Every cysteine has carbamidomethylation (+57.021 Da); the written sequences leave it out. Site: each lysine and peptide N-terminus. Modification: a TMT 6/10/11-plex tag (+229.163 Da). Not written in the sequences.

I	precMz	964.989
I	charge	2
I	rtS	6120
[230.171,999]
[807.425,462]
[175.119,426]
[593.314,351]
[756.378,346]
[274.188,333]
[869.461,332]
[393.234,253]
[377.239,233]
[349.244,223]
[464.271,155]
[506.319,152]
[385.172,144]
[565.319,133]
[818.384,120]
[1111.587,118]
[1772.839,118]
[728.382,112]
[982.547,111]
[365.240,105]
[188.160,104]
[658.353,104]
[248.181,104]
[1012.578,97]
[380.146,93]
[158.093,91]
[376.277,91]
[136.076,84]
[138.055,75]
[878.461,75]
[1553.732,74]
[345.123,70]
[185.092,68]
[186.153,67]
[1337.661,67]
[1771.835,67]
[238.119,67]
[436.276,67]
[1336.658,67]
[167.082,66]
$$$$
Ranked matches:
#1 FSEYLLECPSAEVR (99%)
Mods: only the fixed ones; Elemental formula: C83[13C]4H134N19[15N]O27S; Intensity explained: 72%; Cleavages seen: 10 of 13; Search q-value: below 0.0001; Protein's organism: Mus musculus; Neutral mass: 1927.963 Da; Order not fixed by the main ion series: P9-E12
Peak assignments: 175.119 y1, 274.188 y2, 658.353 y6, 818.384 y7, 1336.658 y11, 377.239 b1, 464.271 b2, 593.314 b3, 756.378 b4, 869.461 b5, 982.547 b6, 1111.587 b7, 158.093 y1-NH3, 349.244 a1, 436.276 a2, 565.319 a3, 728.382 a4, 167.082 int. PS-H2O, 185.092 int. PS, 345.123 int. CPS, 380.146 int. SEY, 385.172 int. PSAE, 136.076 imm Y, 230.171 intact tag, 1337.661 y11 isotope

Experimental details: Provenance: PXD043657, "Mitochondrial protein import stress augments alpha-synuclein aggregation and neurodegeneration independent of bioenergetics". Sample from Mus musculus. The sample: material: spinal cord, Triton X-100 insoluble fraction; extract: 0.5% Triton X-100 insoluble fraction. Proteins were subjected to digestion with trypsin. The instrument used was Orbitrap Fusion Lumos.